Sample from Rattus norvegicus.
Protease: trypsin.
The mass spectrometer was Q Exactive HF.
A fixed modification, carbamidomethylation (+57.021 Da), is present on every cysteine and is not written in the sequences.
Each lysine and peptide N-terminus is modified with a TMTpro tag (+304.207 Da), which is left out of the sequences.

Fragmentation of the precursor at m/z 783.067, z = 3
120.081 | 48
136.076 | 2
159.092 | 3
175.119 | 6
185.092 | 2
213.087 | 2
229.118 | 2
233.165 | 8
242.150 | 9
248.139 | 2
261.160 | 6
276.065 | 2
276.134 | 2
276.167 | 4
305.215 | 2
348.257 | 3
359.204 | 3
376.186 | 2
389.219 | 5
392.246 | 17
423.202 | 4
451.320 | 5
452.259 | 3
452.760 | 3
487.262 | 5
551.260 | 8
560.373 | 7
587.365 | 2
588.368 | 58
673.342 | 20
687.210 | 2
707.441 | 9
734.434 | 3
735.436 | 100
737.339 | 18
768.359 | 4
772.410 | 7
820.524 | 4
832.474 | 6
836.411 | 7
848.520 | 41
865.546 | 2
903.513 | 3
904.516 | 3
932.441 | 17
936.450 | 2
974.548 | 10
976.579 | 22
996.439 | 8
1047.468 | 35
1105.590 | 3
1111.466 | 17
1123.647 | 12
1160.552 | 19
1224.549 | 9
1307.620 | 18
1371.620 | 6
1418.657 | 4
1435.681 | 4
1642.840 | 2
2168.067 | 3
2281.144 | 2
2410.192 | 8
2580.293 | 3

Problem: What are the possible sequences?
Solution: SPVFLQFIDCVWQM(ox)TR
Assignment confidence: 99%

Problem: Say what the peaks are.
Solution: {"y1": 175.119, "y2": 276.167, "y3": 423.202, "y4": 551.260, "y4^2+": 276.134, "y5": 737.339, "y6": 836.411, "y7": 996.439, "y8": 1111.466, "y9": 1224.549, "y10": 1371.620, "b1": 392.246, "b3": 588.368, "b4": 735.436, "b5": 848.520, "b6": 976.579, "b7": 1123.647, "y3-64": 359.204, "y4-64": 487.262, "y5-64": 673.342, "y6-64": 772.410, "y7-64": 932.441, "y8-64": 1047.468, "y9-64": 1160.552, "y10-64": 1307.620, "y11-64": 1435.681, "a3": 560.373, "a4": 707.441, "a5": 820.524, "internal-ID": 229.118, "internal-FL-28": 233.165, "internal-LQ": 242.150, "internal-FL": 261.160, "internal-DC": 276.065, "internal-FID": 376.186, "internal-FLQ": 389.219, "imm. F": 120.081, "imm. W": 159.092, "whole tag": 305.215}

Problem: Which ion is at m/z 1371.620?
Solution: The ion y10 gives the peak at m/z 1371.620; it corresponds to the last 10 residues (FIDCVWQMTR), charge 1+.

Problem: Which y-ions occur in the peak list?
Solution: y1, y2, y3, y4, y5, y6, y7, y8, y9 and y10.

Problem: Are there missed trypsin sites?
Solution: Count: 0.

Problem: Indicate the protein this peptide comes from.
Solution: Phosphatidylinositol-3,5-bisphosphate 3-phosphatase MTMR2 (Mtmr2, A6JN73), residues 477 to 492.